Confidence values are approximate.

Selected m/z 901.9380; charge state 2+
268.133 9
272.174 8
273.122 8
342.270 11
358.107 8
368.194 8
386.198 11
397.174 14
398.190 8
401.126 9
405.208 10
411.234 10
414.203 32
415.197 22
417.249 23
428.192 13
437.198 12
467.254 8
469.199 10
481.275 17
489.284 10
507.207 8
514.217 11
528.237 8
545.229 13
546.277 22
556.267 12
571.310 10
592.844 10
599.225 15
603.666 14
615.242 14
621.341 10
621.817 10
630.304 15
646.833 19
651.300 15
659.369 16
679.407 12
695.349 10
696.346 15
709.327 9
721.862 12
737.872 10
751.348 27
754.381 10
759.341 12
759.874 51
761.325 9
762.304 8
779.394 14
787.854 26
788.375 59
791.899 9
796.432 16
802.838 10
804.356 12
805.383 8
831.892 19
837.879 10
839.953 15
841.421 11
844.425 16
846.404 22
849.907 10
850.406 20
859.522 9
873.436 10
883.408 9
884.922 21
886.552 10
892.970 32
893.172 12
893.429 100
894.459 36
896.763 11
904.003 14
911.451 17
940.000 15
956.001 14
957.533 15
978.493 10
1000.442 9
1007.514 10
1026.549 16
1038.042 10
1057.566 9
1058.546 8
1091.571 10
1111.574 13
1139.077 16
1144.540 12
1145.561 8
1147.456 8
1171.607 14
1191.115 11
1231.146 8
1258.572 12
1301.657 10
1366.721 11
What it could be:
#1 NLGEMSFLDHLEELR | 99%
Monoisotopic mass: 1801.8669 Da | Intensity explained: 31% | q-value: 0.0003 | Measured neutral mass: 1801.861 Da | Order not shown by the fragments: N1-L2, F7-L8, L11-E12, E13-R15
Fragment assignments:
268.13: b3-NH3
397.17: b4-NH3
414.20: b4
417.25: y3
545.23: b5
615.24: b6-NH3
659.37: y5
695.35: y11 2+
751.35: y12-NH3 2+
759.87: y12 2+
761.33: b7-H2O
762.30: b7-NH3
779.39: y6-NH3
788.38: y13 2+
796.43: y6
893.43: parent-NH3 2+
911.45: y7
1007.51: y8-NH3
1171.61: y9

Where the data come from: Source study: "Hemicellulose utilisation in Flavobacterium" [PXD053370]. The sample material stems from Flavobacterium sp. F52. Sample details: strain: DSM2064 (UW101); material: whole cells; medium: minimal A medium with xyloglucan. Peptides were generated by digestion with trypsin. The instrument was Orbitrap Fusion.